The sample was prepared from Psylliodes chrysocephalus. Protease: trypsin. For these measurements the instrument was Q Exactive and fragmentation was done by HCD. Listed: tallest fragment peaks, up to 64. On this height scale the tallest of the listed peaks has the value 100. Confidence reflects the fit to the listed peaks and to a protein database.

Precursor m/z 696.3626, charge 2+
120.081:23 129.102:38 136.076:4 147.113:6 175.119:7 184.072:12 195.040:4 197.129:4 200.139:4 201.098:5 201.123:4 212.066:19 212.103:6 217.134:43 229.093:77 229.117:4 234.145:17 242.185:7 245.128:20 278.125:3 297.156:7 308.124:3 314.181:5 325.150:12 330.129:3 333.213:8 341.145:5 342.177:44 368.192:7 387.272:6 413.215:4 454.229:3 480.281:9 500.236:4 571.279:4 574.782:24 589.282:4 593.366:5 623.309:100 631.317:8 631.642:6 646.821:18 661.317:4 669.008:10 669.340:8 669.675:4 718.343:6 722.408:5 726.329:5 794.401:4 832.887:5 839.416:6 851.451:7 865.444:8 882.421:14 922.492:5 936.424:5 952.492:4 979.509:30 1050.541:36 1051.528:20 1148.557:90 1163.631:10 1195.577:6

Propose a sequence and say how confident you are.
#1 NNLAGAEELFVSK - near certain, 99%

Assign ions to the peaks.
y(1) 147.11; y(2) 234.15; y(3) 333.21; y(4) 480.28; y(5) 593.37; y(6) 722.41; y(7) 851.45; y(8) 922.49; y(9) 979.51; y(10) 1050.54; y(11) 1163.63; b(2) 229.09; b(3) 342.18; b(4) 413.22; y(1)-H2O 129.10; b(2)-NH3 212.07; b(3)-NH3 325.15; a(2) 201.10; a(3) 314.18; int(AEE) 330.13; Imm-F 120.08
Likely interfering peptide: FPPGEAYEDVIR, charge 2, m/z 696.84; its peaks: y(1) 175.12; b(2) 245.13; y(3) 387.27; y(6) 794.40; y(7) 865.44; y(10) 1148.56